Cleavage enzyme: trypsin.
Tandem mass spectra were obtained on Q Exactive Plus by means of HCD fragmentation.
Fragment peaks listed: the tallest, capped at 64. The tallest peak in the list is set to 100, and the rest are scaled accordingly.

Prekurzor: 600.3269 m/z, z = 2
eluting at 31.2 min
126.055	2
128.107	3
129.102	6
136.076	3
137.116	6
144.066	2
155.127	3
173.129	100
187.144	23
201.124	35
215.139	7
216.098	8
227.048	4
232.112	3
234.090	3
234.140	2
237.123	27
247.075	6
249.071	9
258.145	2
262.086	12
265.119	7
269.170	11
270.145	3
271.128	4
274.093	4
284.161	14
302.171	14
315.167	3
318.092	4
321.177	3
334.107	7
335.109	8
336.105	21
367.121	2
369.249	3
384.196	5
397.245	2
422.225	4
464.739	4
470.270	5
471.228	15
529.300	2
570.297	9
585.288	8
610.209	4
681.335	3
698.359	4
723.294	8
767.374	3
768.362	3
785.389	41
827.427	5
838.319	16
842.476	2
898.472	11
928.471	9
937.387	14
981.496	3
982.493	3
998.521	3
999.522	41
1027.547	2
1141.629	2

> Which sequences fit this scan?
TVTISQVSDNK[+8.0142], probability 0.90

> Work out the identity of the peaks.
mz,ion
173.129,a2
999.522,y9
785.389,y7
201.124,b2
187.144,TI-CO internal
471.228,y4
284.161,b3-H2O
302.171,b3
898.472,y8
269.170,y2
570.297,y5
216.098,SQ internal
215.139,TI internal
137.116,y1-H2O
384.196,y3
698.359,y6
315.167,SQV internal
982.493,y9-NH3
767.374,y7-H2O
681.335,y6-NH3
155.127,y1
768.362,y7-NH3
397.245,b4-H2O